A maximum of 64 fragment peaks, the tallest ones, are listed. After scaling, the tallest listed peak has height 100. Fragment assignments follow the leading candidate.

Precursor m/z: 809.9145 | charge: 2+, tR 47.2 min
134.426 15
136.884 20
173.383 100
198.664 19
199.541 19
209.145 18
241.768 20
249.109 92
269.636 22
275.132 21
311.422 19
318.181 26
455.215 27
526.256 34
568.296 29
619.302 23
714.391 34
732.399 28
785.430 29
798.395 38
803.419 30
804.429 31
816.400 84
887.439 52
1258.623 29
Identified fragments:
y2 249.109
y7 816.400
y8 887.439
b3 318.181
b6 619.302
b7 732.399
y7-H2O 798.395
b7-H2O 714.391
b8-H2O 785.430
int. PDEI 455.215
int. PDEIL 568.296
Putative peptide: GFLETALAPDEILTE (prob. 0.90)
Calculated monoisotopic mass: 1617.8138 Da
Matched intensity: 54%
Protein's organism: Ferrimicrobium acidiphilum
Precursor neutral mass: 1617.814 Da

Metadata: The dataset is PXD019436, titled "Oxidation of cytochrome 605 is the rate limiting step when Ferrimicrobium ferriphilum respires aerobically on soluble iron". Sample: Ferrimicrobium acidiphilum DSM 19497. Sample conditions: strain: DSM 19497; material: cells. For digestion, trypsin was used. Acquired on Orbitrap Fusion with HCD.